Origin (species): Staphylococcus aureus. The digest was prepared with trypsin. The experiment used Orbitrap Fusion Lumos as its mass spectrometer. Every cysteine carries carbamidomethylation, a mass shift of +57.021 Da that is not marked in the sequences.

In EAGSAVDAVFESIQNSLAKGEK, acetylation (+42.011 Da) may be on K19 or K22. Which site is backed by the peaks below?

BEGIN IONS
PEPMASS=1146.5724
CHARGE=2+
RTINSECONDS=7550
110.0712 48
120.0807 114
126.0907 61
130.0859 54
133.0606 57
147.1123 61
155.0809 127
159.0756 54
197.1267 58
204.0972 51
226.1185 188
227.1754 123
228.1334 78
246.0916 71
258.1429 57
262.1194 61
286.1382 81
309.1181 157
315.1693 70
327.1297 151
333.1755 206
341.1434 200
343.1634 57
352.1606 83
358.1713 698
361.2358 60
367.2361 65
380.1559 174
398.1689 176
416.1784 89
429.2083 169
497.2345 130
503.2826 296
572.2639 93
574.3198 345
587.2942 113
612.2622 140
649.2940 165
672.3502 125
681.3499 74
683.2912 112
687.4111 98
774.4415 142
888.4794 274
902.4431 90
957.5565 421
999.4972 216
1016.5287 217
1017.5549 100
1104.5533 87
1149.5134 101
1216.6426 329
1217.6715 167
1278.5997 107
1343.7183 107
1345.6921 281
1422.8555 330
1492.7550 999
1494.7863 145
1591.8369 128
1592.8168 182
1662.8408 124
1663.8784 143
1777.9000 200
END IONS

It is K19, and not K22, that fits y1 at 147.1123 and y3 at 333.1755. K19 carries the modification: EAGSAVDAVFESIQNSLAK(ac)GEK.

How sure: 0.90
Fragment matches: 120.0807: immonium F; 126.0907: immonium K(ac)-NH3; 130.0859: y1-NH3; 147.1123: y1; 159.0756: int(SA); 228.1334: int(K(ac)G); 258.1429: y2-H2O; 286.1382: int(AVD); 315.1693: y3-H2O; 327.1297: b4-H2O; 333.1755: y3; 398.1689: b5-H2O; 416.1784: b5; 497.2345: b6-H2O; 503.2826: y4; 574.3198: y5; 612.2622: b7-H2O; 683.2912: b8-H2O; 687.4111: y6; 774.4415: y7; 888.4794: y8; 999.4972: y9-NH3; 1016.5287: y9; 1216.6426: y11; 1345.6921: y12; 1492.7550: y13; 1591.8369: y14; 1662.8408: y15; 1777.9000: y16